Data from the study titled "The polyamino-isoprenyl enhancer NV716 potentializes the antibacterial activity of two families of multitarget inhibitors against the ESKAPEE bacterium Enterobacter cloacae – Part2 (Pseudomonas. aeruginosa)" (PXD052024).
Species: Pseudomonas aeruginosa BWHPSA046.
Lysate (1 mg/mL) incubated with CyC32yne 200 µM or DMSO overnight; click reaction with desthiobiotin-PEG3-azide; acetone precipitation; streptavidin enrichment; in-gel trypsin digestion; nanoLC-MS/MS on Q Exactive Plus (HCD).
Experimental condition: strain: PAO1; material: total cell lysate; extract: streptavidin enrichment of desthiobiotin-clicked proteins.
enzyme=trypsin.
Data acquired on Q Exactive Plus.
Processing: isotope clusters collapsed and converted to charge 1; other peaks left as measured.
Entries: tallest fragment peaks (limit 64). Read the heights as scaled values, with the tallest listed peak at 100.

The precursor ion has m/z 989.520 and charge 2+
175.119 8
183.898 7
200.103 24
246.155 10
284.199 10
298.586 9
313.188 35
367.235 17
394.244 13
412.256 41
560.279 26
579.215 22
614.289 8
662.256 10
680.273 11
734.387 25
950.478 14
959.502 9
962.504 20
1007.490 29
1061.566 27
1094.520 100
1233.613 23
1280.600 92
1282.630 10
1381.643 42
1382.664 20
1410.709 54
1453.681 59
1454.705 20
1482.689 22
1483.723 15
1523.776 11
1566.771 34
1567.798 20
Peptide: QALVIGYGDVGK(+43.01)GSSQSLR
How sure: 85%
Other contenders: nothing close
Formula: C84H140N26O29
Matched intensity: 36%
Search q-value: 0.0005
Protein: Adenosylhomocysteinase (ahcY, Q9I685)
Species: Pseudomonas aeruginosa
Observed mass: 1977.025 Da
Order taken from the database: Q1-A2, G6-Y7, G8-D9, G11-K12, G13-L18
Explained peaks: y1 at 175.119, b2 at 200.103, int(ALV) at 284.199, b3 at 313.188, b4-H2O at 394.244, b4 at 412.256, y7 at 734.387, y9 at 962.504, y10 at 1061.566, y12 at 1233.613, y14 at 1453.681, y15 at 1566.771